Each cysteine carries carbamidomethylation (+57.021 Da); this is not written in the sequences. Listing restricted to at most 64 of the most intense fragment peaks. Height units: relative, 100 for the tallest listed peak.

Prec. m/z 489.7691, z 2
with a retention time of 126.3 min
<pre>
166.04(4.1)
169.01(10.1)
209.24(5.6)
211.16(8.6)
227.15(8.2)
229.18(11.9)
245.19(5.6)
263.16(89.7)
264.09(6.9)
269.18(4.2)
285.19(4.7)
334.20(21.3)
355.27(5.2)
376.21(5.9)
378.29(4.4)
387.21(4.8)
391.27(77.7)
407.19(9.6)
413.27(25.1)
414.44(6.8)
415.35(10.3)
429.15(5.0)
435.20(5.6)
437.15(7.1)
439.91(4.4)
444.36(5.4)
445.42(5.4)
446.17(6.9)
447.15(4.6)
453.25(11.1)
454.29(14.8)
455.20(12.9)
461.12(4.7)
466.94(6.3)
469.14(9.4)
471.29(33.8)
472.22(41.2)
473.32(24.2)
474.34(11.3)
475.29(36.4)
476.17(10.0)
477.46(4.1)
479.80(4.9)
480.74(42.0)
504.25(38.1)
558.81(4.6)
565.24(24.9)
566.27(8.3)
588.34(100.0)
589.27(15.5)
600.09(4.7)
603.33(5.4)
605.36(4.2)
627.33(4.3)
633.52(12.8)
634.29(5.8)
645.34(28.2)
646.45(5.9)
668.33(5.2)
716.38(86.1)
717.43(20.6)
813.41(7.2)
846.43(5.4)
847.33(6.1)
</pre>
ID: FVEVLGAPF
Confidence in the match: 0.99
Mods: none
Molecular formula: C49H71N9O12
Theoretical neutral mass: 977.5222 Da
Mass error: +1.5 ppm
Explained intensity: 59%
Cleavages seen: 6 of 8
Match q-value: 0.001
Species: Homo sapiens
Precursor neutral mass: 977.524 Da
Stretches of unproven order: F1-E3
Assigned peaks:
y1 166.04
b2-18 229.18
y2-18 245.19
y2 263.16
y3 334.20
b3 376.21
y4 391.27
b4 475.29
b4+i 476.17
p-18^2 480.74
y5 504.25
b5 588.34
b5+i 589.27
y6 603.33
b6-18 627.33
b6 645.34
b6+i 646.45
b7 716.38
b7+i 717.43

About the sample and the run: Organism(s): Homo sapiens. Recorded for this sample: method: Orbitrap Fusion Lumos, chymotrypsin digest, CID. Protease for the digest: chymotrypsin. Fragmentation used: CID. Low-resolution MS/MS; allow 0.5 m/z on fragment masses.